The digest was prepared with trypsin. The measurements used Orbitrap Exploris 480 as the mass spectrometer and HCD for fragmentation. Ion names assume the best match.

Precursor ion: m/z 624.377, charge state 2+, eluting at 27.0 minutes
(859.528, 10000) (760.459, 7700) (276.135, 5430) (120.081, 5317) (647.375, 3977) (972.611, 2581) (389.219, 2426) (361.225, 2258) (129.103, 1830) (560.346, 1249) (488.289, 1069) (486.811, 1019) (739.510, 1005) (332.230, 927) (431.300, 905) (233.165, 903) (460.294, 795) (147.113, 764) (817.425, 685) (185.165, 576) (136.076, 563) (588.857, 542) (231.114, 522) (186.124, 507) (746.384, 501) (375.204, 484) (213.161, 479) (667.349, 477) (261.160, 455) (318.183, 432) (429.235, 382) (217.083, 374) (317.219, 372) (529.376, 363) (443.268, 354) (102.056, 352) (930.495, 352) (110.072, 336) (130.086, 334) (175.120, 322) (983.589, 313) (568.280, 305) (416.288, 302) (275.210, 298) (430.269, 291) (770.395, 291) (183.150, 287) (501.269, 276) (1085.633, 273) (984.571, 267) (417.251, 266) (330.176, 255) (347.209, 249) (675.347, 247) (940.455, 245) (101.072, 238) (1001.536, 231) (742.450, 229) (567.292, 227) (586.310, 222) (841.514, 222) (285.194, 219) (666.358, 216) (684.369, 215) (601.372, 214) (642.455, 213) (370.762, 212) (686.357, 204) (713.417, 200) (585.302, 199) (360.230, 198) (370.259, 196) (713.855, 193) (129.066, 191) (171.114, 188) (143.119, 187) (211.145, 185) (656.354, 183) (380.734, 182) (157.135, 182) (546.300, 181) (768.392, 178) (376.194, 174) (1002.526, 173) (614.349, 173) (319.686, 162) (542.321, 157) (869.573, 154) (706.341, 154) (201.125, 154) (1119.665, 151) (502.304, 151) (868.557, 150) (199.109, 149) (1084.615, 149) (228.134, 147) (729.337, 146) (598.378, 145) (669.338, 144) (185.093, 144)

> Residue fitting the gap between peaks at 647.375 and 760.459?
gap=113.084; residue=leucine or isoleucine (L/I); residue mass=113.084

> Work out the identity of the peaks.
147.113 [y1], 275.210 [y2], 332.230 [y3], 431.300 [y4], 560.346 [y5], 647.375 [y6], 760.459 [y7], 380.734 [y7^2], 859.528 [y8], 430.269 [y8^2], 972.611 [y9], 486.811 [y9^2], 588.857 [y11^2], 129.066 [b2], 276.135 [b3], 389.219 [b4], 488.289 [b5], 601.372 [b6], 129.103 [y1-18], 130.086 [y1-17], 742.450 [y7-18], 841.514 [y8-18], 1084.615 [b11-17], 101.072 [a2], 361.225 [a4], 460.294 [a5], 185.165 [int IV-28], 186.124 [int GK], 201.125 [int LS], 213.161 [int IV], 217.083 [int SE], 233.165 [int FI-28], 261.160 [int FI], 285.194 [int VGK], 318.183 [int GFI], 360.230 [int FIV], 417.251 [int GFIV], 429.235 [int VLSE], 102.056 [Imm-E], 120.081 [Imm-F]

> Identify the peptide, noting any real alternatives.
1. AGFIVLSEVGKK	99%
Probably co-isolated: QGKAEAVTTDEPILVGLK/3 at m/z 623.69, with 317.219 [y3], 416.288 [y4], 529.376 [y5], 585.302 [b6], 642.455 [y6], 684.369 [b7], 739.510 [y7], 868.557 [y8]